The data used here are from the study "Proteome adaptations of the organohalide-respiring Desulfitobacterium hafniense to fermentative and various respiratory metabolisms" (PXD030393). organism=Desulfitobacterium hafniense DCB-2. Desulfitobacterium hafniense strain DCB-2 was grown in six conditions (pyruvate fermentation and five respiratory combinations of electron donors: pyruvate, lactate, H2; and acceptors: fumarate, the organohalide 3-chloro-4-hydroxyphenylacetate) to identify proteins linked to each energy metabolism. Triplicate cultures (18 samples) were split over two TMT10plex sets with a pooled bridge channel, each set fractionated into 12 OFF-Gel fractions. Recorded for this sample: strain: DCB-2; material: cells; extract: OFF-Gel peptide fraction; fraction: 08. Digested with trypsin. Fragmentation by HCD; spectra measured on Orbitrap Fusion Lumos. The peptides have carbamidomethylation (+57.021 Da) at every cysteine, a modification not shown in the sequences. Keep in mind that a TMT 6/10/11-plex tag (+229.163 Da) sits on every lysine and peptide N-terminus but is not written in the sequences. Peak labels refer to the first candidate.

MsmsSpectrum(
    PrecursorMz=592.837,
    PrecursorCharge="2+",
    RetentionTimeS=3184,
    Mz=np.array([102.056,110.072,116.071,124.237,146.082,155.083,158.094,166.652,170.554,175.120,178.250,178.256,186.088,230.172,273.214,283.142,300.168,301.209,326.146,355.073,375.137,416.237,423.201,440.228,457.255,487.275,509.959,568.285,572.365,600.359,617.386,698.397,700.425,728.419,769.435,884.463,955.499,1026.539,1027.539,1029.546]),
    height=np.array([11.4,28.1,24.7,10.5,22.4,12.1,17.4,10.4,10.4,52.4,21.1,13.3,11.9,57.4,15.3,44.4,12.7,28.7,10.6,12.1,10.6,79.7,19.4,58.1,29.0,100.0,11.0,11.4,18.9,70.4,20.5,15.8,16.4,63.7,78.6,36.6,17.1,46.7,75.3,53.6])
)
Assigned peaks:
y1 175.120
y4 457.255
y6 698.397
y7 769.435
y8 884.463
b1 301.209
b2 416.237
b3 487.275
b4 600.359
b5 728.419
y1-NH3 158.094
y4-NH3 440.228
y5-NH3 568.285
a1 273.214
a4 572.365
a5 700.425
internal PG 155.083
internal GQ 186.088
internal QPG 283.142
cleaved tag 230.172
Best match: ADAIQPGQR
Estimated probability: 99%
Next best: nothing close
Mods: only the fixed ones
Calculated mass: 1183.6512 Da
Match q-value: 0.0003
Protein: Adenine phosphoribosyltransferase (apt, B8FQU0)
Location: 105-113
Neutral mass: 1183.659 Da
Cleavage: one end was not made by the enzyme
Order taken from the database: P6-Q8